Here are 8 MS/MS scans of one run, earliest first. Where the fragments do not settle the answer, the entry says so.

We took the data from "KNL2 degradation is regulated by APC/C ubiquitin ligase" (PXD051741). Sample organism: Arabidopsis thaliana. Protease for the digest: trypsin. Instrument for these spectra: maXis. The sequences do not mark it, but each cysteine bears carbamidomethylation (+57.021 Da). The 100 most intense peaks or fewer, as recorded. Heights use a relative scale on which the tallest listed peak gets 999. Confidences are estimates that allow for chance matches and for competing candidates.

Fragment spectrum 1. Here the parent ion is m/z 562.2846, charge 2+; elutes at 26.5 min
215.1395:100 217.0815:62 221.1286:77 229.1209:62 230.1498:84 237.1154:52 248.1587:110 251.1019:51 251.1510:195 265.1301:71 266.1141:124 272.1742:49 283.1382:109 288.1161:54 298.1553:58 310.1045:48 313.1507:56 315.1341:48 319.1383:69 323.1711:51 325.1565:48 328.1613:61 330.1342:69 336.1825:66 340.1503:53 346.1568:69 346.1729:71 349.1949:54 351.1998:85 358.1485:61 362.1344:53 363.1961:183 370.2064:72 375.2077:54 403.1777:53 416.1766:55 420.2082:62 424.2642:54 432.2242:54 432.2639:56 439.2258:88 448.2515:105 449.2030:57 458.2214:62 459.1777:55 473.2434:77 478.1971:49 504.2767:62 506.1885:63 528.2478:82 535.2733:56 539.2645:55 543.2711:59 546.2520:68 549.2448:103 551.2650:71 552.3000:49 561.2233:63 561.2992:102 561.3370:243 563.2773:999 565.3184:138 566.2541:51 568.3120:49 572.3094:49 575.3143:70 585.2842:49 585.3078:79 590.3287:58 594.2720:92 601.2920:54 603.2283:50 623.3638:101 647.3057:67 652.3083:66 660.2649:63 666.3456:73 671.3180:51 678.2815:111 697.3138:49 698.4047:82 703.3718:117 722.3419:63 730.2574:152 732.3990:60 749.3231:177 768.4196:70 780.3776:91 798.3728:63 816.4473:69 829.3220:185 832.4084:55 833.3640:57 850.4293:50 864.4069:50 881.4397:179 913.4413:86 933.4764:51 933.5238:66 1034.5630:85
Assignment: EITNNEYIK
Posterior probability: 0.60
Could also be: something else (confidence 0.40)
Precursor neutral mass: 1122.555 Da
Fragment matches:
552.3000 y4+
666.3456 y5+ +N
780.3776 y6+ +N
881.4397 y7+ +T
458.2214 b4+
535.2733 y4-NH3+
325.1565 y5-NH3++
864.4069 y7-NH3+
432.2242 y7-H2O++
215.1395 a2+

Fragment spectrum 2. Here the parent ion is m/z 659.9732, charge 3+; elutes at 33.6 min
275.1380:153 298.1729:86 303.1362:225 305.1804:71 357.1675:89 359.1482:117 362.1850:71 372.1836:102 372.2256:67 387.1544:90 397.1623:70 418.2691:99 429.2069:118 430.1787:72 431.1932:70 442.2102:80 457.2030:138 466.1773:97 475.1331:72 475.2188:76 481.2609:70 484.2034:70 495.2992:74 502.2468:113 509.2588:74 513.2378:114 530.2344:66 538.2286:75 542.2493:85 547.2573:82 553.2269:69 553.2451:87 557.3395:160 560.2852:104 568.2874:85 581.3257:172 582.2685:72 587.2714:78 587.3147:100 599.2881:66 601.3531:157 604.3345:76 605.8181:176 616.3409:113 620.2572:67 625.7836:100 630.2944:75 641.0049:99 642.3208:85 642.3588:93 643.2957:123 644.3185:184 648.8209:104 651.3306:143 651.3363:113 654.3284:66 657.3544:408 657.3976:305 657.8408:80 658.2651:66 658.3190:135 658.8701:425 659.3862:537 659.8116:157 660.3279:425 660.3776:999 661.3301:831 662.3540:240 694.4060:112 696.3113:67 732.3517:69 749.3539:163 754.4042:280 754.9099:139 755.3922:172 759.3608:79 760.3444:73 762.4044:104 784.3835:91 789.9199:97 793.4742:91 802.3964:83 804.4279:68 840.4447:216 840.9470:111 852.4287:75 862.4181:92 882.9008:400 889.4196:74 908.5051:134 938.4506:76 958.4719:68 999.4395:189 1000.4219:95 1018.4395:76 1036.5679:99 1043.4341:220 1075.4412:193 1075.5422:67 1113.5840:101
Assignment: NVADDDDDEVYGLGKPQK
Posterior probability: 0.50
Could also be: something else (confidence 0.50)
Precursor neutral mass: 1976.898 Da
Fragment matches:
372.2256 y3+ +PQK
557.3395 y5+ +GK
495.2992 y9++
732.3517 y13++
882.9008 y16++ +ADD

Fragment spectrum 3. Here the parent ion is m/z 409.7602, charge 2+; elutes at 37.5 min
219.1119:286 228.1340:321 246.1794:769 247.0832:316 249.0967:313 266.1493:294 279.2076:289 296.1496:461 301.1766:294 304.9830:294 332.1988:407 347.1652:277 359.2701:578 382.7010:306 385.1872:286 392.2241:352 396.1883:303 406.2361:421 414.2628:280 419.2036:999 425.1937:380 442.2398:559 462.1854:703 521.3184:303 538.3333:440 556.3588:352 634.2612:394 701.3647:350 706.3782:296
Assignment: no reliable match
Precursor neutral mass: 817.506 Da

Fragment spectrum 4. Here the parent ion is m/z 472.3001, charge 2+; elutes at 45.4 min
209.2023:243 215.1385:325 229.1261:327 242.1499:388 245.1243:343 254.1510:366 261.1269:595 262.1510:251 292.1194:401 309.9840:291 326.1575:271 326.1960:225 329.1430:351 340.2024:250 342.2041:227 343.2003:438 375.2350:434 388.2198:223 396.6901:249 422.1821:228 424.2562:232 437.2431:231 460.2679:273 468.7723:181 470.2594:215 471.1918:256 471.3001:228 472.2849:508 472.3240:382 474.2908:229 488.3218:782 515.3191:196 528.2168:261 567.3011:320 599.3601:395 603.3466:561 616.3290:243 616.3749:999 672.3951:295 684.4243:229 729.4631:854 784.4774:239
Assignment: LTLQLLSR
Posterior probability: 0.90
Calculated mass: 942.5862 Da
Bonds covered: 5 of 7
Precursor neutral mass: 942.586 Da
Stretches of unproven order: L1-T2, S7-R8
Fragment matches:
262.1510 y2+ +SR
375.2350 y3+ +L
488.3218 y4+ +L
616.3749 y5+ +Q
729.4631 y6+ +L
215.1385 b2+ +LT
245.1243 y2-NH3+
599.3601 y5-NH3+
343.2003 int(TLQ)

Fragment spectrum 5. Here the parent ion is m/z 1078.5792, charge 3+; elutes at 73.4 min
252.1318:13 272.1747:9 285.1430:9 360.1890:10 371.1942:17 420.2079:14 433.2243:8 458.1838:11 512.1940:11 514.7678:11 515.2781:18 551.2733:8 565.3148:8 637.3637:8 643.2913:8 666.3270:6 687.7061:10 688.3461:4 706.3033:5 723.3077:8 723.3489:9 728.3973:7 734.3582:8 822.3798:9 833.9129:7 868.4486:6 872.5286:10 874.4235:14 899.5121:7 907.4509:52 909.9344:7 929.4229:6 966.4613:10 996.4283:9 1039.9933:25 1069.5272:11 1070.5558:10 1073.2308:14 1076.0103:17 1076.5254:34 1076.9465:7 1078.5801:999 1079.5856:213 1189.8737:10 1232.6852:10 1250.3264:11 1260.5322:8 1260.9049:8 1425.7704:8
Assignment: no peptide assigned
Precursor neutral mass: 3232.716 Da

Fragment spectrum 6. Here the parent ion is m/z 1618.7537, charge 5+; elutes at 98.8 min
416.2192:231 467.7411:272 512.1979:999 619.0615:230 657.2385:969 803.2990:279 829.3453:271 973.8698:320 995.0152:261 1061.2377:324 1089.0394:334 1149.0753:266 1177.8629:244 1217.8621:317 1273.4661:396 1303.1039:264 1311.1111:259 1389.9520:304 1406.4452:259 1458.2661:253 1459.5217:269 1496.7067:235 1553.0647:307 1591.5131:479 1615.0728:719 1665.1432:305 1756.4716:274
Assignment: not identified
Precursor neutral mass: 8088.732 Da

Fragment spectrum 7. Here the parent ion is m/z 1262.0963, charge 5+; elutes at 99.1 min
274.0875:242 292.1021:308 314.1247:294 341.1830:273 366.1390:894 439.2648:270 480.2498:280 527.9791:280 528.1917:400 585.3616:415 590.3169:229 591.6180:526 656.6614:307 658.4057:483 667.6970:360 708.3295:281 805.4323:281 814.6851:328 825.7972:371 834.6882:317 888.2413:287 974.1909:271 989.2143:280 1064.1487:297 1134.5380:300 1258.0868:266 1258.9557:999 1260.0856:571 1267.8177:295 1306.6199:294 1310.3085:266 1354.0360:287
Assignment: unassigned
Precursor neutral mass: 6305.445 Da

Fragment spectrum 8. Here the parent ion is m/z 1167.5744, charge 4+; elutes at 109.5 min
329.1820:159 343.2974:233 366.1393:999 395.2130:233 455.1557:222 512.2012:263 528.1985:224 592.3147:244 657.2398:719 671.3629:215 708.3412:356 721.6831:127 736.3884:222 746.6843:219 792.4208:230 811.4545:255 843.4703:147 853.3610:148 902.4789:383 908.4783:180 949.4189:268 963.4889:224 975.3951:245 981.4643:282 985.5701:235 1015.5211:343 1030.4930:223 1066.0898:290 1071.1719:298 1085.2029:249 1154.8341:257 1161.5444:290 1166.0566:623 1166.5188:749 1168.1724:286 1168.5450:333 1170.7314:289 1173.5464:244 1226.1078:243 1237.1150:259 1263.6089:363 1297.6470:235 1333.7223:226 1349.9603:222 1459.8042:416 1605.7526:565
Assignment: unidentified
Precursor neutral mass: 4666.268 Da